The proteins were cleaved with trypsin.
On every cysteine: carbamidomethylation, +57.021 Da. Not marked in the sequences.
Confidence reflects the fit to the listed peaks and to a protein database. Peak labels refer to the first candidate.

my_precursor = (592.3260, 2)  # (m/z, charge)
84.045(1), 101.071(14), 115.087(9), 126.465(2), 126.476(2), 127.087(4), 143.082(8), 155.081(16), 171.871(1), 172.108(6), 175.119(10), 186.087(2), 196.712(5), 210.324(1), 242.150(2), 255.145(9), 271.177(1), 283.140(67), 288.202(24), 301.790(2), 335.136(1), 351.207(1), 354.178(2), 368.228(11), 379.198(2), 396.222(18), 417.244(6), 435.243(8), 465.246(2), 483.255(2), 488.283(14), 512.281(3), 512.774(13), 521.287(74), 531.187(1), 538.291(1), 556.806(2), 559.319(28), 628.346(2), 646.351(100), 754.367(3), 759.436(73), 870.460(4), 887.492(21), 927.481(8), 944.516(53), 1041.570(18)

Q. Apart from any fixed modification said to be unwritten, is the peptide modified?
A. No modifications to list.

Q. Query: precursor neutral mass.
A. The value is 1182.637 Da, the product of (m/z − 1.00728) and 2.

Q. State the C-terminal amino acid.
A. R (arginine).

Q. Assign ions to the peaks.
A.
175.12: y1
288.20: y2
417.24: y3
488.28: y4
559.32: y5
646.35: y6
759.44: y7
887.49: y8
944.52: y9
1041.57: y10
521.29: y10²⁺
556.81: y11²⁺
143.08: b2
271.18: y2-NH3
628.35: y6-H2O
870.46: y8-NH3
435.24: y8-H2O²⁺
927.48: y9-NH3
512.28: y10-H2O²⁺
512.77: y10-NH3²⁺
115.09: a2
127.09: int. PG-CO
155.08: int. PG
186.09: int. GQ
242.15: int. QL
283.14: int. PGQ
354.18: int. APGQ
396.22: int. PGQL
483.26: int. PGQLS
84.05: immonium E-H2O
101.07: immonium Q

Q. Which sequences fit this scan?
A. AAPGQLSAAEIR
Confidence: confident, 99%

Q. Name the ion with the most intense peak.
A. Assignment for m/z 646.351: y6, i.e. the last 6 residues (SAAEIR), charge 1+.

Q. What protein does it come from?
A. Pentafunctional AROM polypeptide (SMACR_02366, A0A8S8ZL03), residues 1256 to 1267.

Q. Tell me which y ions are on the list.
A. y1, y2, y3, y4, y5, y6, y7, y8, y9, y10 and y11.